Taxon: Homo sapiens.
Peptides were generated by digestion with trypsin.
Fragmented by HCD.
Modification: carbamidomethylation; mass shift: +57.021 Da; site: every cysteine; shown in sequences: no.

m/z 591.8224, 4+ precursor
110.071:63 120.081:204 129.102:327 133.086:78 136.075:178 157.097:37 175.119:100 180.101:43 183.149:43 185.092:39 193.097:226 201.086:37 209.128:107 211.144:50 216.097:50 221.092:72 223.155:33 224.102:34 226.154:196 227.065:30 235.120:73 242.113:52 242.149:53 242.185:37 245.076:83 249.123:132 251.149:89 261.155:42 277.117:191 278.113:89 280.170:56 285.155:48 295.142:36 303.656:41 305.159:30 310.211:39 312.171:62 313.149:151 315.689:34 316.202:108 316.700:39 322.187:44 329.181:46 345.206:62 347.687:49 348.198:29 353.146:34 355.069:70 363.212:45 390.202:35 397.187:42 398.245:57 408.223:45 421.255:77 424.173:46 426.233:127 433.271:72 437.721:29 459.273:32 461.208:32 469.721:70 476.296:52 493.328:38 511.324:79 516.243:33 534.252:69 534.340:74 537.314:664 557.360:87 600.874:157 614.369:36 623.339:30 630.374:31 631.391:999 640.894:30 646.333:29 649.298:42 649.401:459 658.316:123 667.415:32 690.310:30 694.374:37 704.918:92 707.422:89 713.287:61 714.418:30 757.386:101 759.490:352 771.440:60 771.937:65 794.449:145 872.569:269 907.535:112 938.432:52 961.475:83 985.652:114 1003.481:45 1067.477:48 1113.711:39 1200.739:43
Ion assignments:
y1+ 175.119
y2+ 322.187
y3+ 421.255
y4+ 534.340
y5+ 631.391
y5++ 316.202
y6+ 759.490
y7+ 872.569
y8+ 985.652
y8++ 493.328
y10+ 1113.711
y10++ 557.360
y11+ 1200.739
y11++ 600.874
y12++ 649.401
y12+++ 433.271
y14++ 771.440
b2+ 226.154
b3+ 363.212
b4+ 476.296
b5+ 623.339
b5++ 312.171
b6+ 694.374
b6++ 347.687
b8+ 938.432
b8++ 469.721
b9+ 1067.477
b9++ 534.252
b13++ 690.310
y2-NH3+ 305.159
y5-NH3+ 614.369
y12-NH3++ 640.894
y13-H2O++ 704.918
b2-NH3+ 209.128
b3-H2O+ 345.206
b4-NH3+ 459.273
b5-NH3++ 303.656
b6-CH4SO+ 630.374
b8-NH3++ 461.208
b9-CH4SO+ 1003.481
int PS-CO 157.097
int PL-CO 183.149
int PS 185.092
int AE 201.086
int PL 211.144
int SGA 216.097
int HL-CO 223.155
int PSG-H2O 224.102
int ED-H2O 227.065
int PH 235.120
int PSG 242.113
int GAL 242.149
int LK 242.185
int ED 245.076
int HL 251.149
int PLV 310.211
int PSGA 313.149
int SGAL 329.181
int PSGAL 426.233
Imm-H 110.071
Imm-F 120.081
y14++ 13C 771.937
Ranking: {"KPHLM(+15.99)AEDEPSGALLKPLVFR": "99%"}
Molecular formula: C107H174N28O30S; Theoretical neutral mass: 2363.2671 Da; Precursor mass error: -2.8 ppm; Cleavages seen: 18 of 20; Source protein: Probable tubulin polyglutamylase TTLL2 (TTLL2, Q9BWV7); Location: 70-90; Protein's organism: Homo sapiens; Precursor neutral mass: 2363.260 Da; Residues the ladder does not order: K1-P2, G12-A13